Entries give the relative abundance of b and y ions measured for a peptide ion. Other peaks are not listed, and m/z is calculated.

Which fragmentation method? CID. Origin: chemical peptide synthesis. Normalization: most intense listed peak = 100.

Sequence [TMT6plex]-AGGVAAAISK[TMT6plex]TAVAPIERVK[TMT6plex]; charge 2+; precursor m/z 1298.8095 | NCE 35
(376.276, 4) = y1
(415.250, 14) = b3
(475.344, 3) = y2
(514.319, 23) = b4
(585.356, 29) = b5
(631.445, 31) = y3
(656.393, 34) = b6
(656.911, 9) = y10^2+
(693.429, 1) = b11^2+
(727.430, 40) = b7
(728.948, 9) = b12^2+
(760.488, 10) = y4
(778.482, 3) = b13^2+
(814.001, 6) = b14^2+
(835.540, 4) = y11^2+
(840.514, 35) = b8
(862.527, 1) = b15^2+
(873.572, 3) = y5
(879.056, 18) = y12^2+
(927.546, 12) = b9
(935.598, 14) = y13^2+
(970.625, 84) = y6
(983.591, 6) = b17^2+
(1006.635, 19) = y15^2+
(1041.662, 100) = y7
(1042.154, 49) = y16^2+
(1061.641, 31) = b18^2+
(1091.688, 5) = y17^2+
(1111.175, 18) = b19^2+
(1120.199, 33) = y18^2+
(1140.730, 32) = y8
(1148.709, 35) = y19^2+
(1211.767, 62) = y9
(1284.804, 5) = b10
(1312.815, 34) = y10
(1385.852, 17) = b11
(1456.889, 26) = b12
(1555.957, 52) = b13
(1626.994, 54) = b14
(1670.073, 13) = y11
(1757.105, 51) = y12
(1837.131, 4) = b16
(1870.189, 20) = y13
(1941.226, 16) = y14
(1966.174, 8) = b17

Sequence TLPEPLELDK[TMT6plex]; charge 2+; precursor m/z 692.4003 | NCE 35
(376.276, 2) = y1
(472.287, 8) = y6^2+
(491.303, 2) = y2
(585.334, 100) = y8^2+
(604.387, 3) = y3
(641.876, 2) = y9^2+
(733.429, 2) = y4
(943.566, 10) = y6
(1169.661, 3) = y8

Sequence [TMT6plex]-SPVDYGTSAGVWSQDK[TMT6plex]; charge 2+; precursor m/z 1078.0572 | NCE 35
(317.202, 6) = b1
(376.276, 38) = y1
(491.303, 9) = y2
(513.323, 10) = b3
(619.361, 5) = y3
(628.350, 100) = b4
(706.393, 19) = y4
(764.386, 1) = y12^2+
(791.414, 11) = b5
(821.899, 1) = y13^2+
(848.435, 12) = b6
(892.473, 46) = y5
(919.960, 16) = y15^2+
(949.483, 13) = b7
(991.541, 6) = y6
(1036.515, 14) = b8
(1048.562, 29) = y7
(1107.552, 5) = b9
(1119.600, 19) = y8
(1164.573, 12) = b10
(1206.632, 15) = y9
(1263.642, 24) = b11
(1307.679, 11) = y10
(1364.701, 18) = y11
(1449.721, 10) = b12
(1527.764, 71) = y12
(1536.753, 2) = b13
(1642.791, 7) = y13
(1664.812, 4) = b14
(1779.839, 19) = b15
(1838.912, 11) = y15

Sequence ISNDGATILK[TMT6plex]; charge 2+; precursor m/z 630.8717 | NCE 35
(315.166, 1) = b3
(376.276, 47) = y1
(430.193, 7) = b4
(473.792, 1) = y7^2+
(487.215, 2) = b5
(489.360, 100) = y2
(530.814, 6) = y8^2+
(558.252, 8) = b6
(574.330, 4) = y9^2+
(602.444, 26) = y3
(659.299, 6) = b7
(703.492, 33) = y4
(772.384, 21) = b8
(774.529, 6) = y5
(831.550, 13) = y6
(885.468, 14) = b9
(946.577, 2) = y7

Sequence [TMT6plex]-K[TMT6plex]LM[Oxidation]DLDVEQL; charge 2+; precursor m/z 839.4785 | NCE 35
(260.160, 2) = y2
(389.203, 1) = y3
(488.271, 1) = y4
(538.333, 5) = b5^2+
(587.428, 9) = b1
(595.846, 85) = b6^2+
(645.381, 27) = b7^2+
(700.512, 8) = b2
(709.902, 49) = b8^2+
(716.383, 4) = y6
(773.931, 100) = b9^2+
(831.409, 5) = y7
(847.548, 1) = b3
(962.575, 10) = b4
(1075.659, 3) = b5
(1091.529, 1) = y9
(1190.686, 6) = b6
(1289.754, 8) = b7
(1418.797, 8) = b8

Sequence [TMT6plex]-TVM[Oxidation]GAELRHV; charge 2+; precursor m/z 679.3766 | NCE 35
(524.330, 100) = y4
(552.308, 80) = b8^2+
(620.837, 80) = b9^2+
(834.423, 60) = b6

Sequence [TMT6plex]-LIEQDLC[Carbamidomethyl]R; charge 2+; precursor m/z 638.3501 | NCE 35
(335.150, 2) = y2
(343.254, 18) = b1
(448.234, 93) = y3
(456.338, 13) = b2
(563.261, 3) = y4
(585.381, 23) = b3
(691.319, 17) = y5
(713.440, 5) = b4
(820.362, 12) = y6
(828.466, 100) = b5
(933.446, 20) = y7
(941.551, 17) = b6
(1101.581, 9) = b7

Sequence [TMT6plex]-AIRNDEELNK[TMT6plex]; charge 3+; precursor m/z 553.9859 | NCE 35
(188.642, 1) = y1^2+
(285.700, 8) = b3^2+
(301.207, 4) = b1
(302.205, 1) = y3^2+
(342.721, 7) = b4^2+
(366.726, 2) = y4^2+
(376.276, 24) = y1
(400.235, 100) = b5^2+
(414.291, 9) = b2
(431.248, 5) = y5^2+
(464.756, 24) = b6^2+
(488.761, 4) = y6^2+
(490.319, 35) = y2
(529.277, 40) = b7^2+
(545.783, 37) = y7^2+
(570.393, 3) = b3
(585.819, 14) = b8^2+
(603.403, 30) = y3
(623.833, 4) = y8^2+
(642.841, 11) = b9^2+
(680.375, 4) = y9^2+
(684.435, 2) = b4
(732.445, 17) = y4
(799.462, 4) = b5
(861.488, 36) = y5
(976.515, 2) = y6
(1057.548, 2) = b7
(1090.558, 2) = y7

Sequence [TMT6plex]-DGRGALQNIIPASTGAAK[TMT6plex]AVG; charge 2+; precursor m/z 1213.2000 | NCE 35
(558.320, 1) = b3
(603.403, 5) = y4
(674.440, 3) = y5
(745.477, 2) = y6
(799.462, 1) = b6
(802.498, 3) = y7
(903.546, 3) = y8
(912.002, 1) = b17^2+
(927.521, 2) = b7
(990.578, 5) = y9
(1012.594, 1) = y19^2+
(1041.564, 100) = b8
(1061.615, 2) = y10
(1090.631, 28) = b18^2+
(1126.150, 33) = b19^2+
(1154.648, 9) = b9
(1158.668, 47) = y11
(1175.684, 17) = b20^2+
(1267.732, 28) = b10
(1271.752, 7) = y12
(1384.836, 2) = y13
(1435.822, 3) = b12
(1498.879, 2) = y14
(1522.854, 1) = b13
(1623.902, 1) = b14
(1751.960, 1) = b16
(1822.997, 2) = b17
(1868.080, 1) = y18

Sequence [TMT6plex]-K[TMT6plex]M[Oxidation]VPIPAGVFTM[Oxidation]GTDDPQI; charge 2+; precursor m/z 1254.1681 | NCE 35
(357.213, 1) = y3
(472.240, 1) = y4
(587.267, 5) = y5
(684.428, 3) = b9^2+
(734.464, 4) = b2
(745.336, 2) = y7
(757.962, 5) = b10^2+
(808.486, 5) = b11^2+
(833.532, 15) = b3
(882.004, 2) = b12^2+
(892.372, 1) = y8
(910.514, 1) = b13^2+
(930.585, 3) = b4
(961.038, 6) = b14^2+
(993.419, 5) = y9
(1018.552, 25) = b15^2+
(1043.669, 98) = b5
(1076.065, 100) = b16^2+
(1124.592, 5) = b17^2+
(1140.722, 5) = b6
(1188.621, 13) = b18^2+
(1211.759, 11) = b7
(1268.780, 2) = b8
(1296.578, 1) = y12
(1367.849, 12) = b9
(1464.667, 15) = y14
(1514.917, 9) = b10
(1615.965, 5) = b11
(1674.804, 5) = y16
(1763.000, 4) = b12

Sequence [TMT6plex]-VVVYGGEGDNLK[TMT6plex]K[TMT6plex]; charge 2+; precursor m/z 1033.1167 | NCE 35
(329.239, 23) = b1
(376.276, 10) = y1
(428.307, 40) = b2
(527.375, 47) = b3
(566.858, 8) = y6^2+
(631.379, 1) = y7^2+
(659.890, 4) = y8^2+
(688.401, 7) = y9^2+
(690.439, 34) = b4
(733.534, 20) = y2
(747.460, 15) = b5
(769.933, 13) = y10^2+
(804.482, 9) = b6
(819.467, 9) = y11^2+
(845.482, 20) = b12^2+
(846.618, 12) = y3
(869.001, 24) = y12^2+
(933.524, 32) = b7
(960.661, 100) = y4
(990.546, 7) = b8
(1075.688, 5) = y5
(1105.573, 79) = b9
(1132.709, 36) = y6
(1219.616, 9) = b10
(1261.752, 7) = y7
(1318.773, 20) = y8
(1332.700, 8) = b11
(1375.795, 58) = y9
(1538.858, 60) = y10
(1637.926, 29) = y11
(1689.958, 15) = b12
(1736.995, 26) = y12

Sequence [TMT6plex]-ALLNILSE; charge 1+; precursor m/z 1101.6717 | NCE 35
(414.291, 13) = b2
(527.375, 23) = b3
(641.418, 67) = b4
(754.502, 92) = b5
(801.472, 1) = y7
(867.586, 100) = b6
(954.619, 50) = b7

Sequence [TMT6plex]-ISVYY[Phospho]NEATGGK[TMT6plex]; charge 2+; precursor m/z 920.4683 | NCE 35
(343.254, 61) = b1
(376.276, 28) = y1
(430.286, 57) = b2
(433.297, 23) = y2
(490.319, 65) = y3
(529.355, 61) = b3
(574.763, 2) = y8^2+
(591.366, 64) = y4
(662.403, 94) = y5
(692.418, 48) = b4
(749.345, 1) = y11^2+
(791.446, 27) = y6
(905.489, 36) = y7
(935.448, 22) = b5
(1049.491, 31) = b6
(1148.519, 39) = y8
(1178.533, 58) = b7
(1249.570, 47) = b8
(1311.582, 100) = y9
(1350.618, 8) = b9
(1407.640, 11) = b10
(1410.650, 43) = y10
(1464.661, 17) = b11
(1497.682, 85) = y11